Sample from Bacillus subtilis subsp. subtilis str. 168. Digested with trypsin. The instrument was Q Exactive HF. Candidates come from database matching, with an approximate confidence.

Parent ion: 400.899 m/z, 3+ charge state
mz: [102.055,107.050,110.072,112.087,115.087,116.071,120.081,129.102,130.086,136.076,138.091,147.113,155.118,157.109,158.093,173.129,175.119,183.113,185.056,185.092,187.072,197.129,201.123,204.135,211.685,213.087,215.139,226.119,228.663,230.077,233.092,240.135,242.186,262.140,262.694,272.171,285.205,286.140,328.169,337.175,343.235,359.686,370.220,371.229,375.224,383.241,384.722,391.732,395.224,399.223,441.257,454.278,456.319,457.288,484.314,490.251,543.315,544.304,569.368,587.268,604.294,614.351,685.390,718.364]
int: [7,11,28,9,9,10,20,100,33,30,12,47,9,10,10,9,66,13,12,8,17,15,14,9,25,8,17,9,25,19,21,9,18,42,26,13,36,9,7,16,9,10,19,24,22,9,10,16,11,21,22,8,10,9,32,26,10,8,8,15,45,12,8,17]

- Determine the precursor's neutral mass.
  1199.675 Da, which is the difference m/z − 1.00728 multiplied by 3.

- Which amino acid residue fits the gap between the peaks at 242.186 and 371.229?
  With a residue mass of 129.043, glutamate (E) matches the gap of 129.043.

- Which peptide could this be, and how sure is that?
  * LKEIINDIDK (prob. 99%)

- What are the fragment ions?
  - y1, 147.11
- y2, 262.14
- y3, 375.22
- y4, 490.25
- y5, 604.29
- y9++, 544.30
- b2, 242.19
- b3, 371.23
- b4, 484.31
- y1-H2O, 129.10
- y1-NH3, 130.09
- y5-NH3, 587.27
- a3, 343.24
- a4, 456.32
- p-NH3+++, 395.22
- imm E, 102.06

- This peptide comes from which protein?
  UPF0750 membrane protein YdeO (ydeO, P96672), residues 258 to 267.